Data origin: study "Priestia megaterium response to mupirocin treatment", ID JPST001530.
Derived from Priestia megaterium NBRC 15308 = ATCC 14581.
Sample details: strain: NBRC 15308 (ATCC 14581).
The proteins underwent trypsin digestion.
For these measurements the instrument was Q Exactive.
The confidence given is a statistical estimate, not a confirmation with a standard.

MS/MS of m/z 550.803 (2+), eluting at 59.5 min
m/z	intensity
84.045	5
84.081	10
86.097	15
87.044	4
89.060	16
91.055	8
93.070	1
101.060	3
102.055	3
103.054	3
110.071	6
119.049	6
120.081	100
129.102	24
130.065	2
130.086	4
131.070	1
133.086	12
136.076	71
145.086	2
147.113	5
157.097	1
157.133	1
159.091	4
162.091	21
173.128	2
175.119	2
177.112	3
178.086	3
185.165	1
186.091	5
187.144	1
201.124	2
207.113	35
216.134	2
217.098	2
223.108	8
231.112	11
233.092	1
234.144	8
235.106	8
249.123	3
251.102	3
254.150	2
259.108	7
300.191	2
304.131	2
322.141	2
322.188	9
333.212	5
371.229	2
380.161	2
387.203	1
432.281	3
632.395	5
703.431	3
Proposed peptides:
  FSYASIVVSK (99%)
Modified residues: none; Molecular formula: C52H81N11O15; Backbone bonds with an ion: 7 of 9; Stretches of unproven order: F1-S2, S5-I6
Interpreted peaks: 147.113 (y1), 234.144 (y2), 333.212 (y3), 432.281 (y4), 632.395 (y6), 703.431 (y7), 235.106 (b2), 129.102 (y1-H2O), 130.086 (y1-NH3), 216.134 (y2-H2O), 217.098 (b2-H2O), 380.161 (b3-H2O), 207.113 (a2), 173.128 (internal SI-CO), 201.124 (internal SI), 223.108 (internal SY-CO), 233.092 (internal SY-H2O), 251.102 (internal SY), 300.191 (internal SIV), 304.131 (internal SYA-H2O), 322.141 (internal SYA), 371.229 (internal ASIV), 84.081 (imm. K-NH3), 86.097 (imm. L/I), 120.081 (imm. F), 136.076 (imm. Y)